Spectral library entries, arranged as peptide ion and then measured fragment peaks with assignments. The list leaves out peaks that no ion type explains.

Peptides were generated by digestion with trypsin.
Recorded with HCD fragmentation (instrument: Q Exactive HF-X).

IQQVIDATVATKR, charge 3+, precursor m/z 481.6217
101.073	128	imm(Q)
175.122	453	y1
225.126	243	b2-NH3
242.153	533	b2
370.214	183	b3
373.734	212	y7²⁺
399.231	93	internal-VIDA
422.248	133	y8-H2O²⁺
431.249	271	y8²⁺
452.253	127	b4-NH3
469.282	101	b4
475.302	999	y4
487.790	445	y9²⁺
537.327	226	y10²⁺
574.374	454	y5
592.847	620	y11-NH3²⁺
601.358	182	y11²⁺
656.385	210	y12-H2O²⁺
656.877	312	y12-NH3²⁺
675.424	417	y6
746.461	376	y7
861.494	842	y8
974.578	535	y9
Confidence: near certain, 99%

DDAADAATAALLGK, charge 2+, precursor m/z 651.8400
129.104	268	y1-H2O
130.088	365	y1-NH3
147.115	999	y1
203.069	89	a2
204.137	228	y2
231.064	646	b2
274.107	80	a3
302.102	852	b3
317.222	197	y3
373.140	208	b4
430.306	94	y4
488.167	72	b5
501.345	80	y5
572.382	144	y6
673.434	255	y7
744.472	334	y8
815.508	257	y9
930.537	472	y10
1001.569	292	y11
Confidence: near certain, 99%

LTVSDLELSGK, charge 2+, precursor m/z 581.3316
129.104	137	y1-H2O
147.114	58	y1
187.110	114	y2-NH3
187.146	634	a2
197.131	393	b2-H2O
204.137	83	y2
215.142	567	b2
291.170	253	y3
296.201	206	b3-H2O
302.138	46	internal-VSD
358.164	37	internal-DLE
404.255	215	y4
445.198	72	internal-SDLE
533.300	114	y5
646.385	191	y6
761.412	224	y7
830.437	46	y8-H2O
848.446	999	y8
929.500	59	y9-H2O
947.514	818	y9
1048.564	288	y10
Confidence: near certain, 99%

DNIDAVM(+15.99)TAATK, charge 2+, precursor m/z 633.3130
129.104	221	y1-H2O
130.088	35	y1-NH3
147.115	97	y1
202.085	75	a2
212.069	86	b2-H2O
213.053	83	b2-NH3
230.080	999	b2
248.163	59	y2
315.171	48	a3
319.201	81	y3
326.139	29	b3-NH3
343.167	78	b3
390.239	40	y4
414.201	29	internal-NIDA
441.168	52	b4-NH3
458.196	54	b4
491.288	83	y5
529.231	27	b5
574.328	47	y6-CH4SO
638.326	186	y6
673.396	54	y7-CH4SO
737.395	164	y7
744.437	71	y8-CH4SO
808.435	221	y8
859.466	188	y9-CH4SO
905.455	31	y9-H2O
906.436	31	y9-NH3
923.461	469	y9
1036.550	90	y10
Confidence: near certain, 99%

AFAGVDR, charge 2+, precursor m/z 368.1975
112.089	41	imm(R-NH3)
120.083	684	imm(F)
158.094	117	y1-NH3
175.121	699	y1
191.120	702	a2
219.116	226	b2
272.127	72	internal-GVD
273.124	60	y2-NH3
290.150	40	b3
332.675	25	y6²⁺
343.166	36	internal-AGVD
446.241	328	b5
499.265	29	y5-H2O
500.253	129	y5-NH3
517.279	999	y5
664.345	49	y6
Confidence: near certain, 98%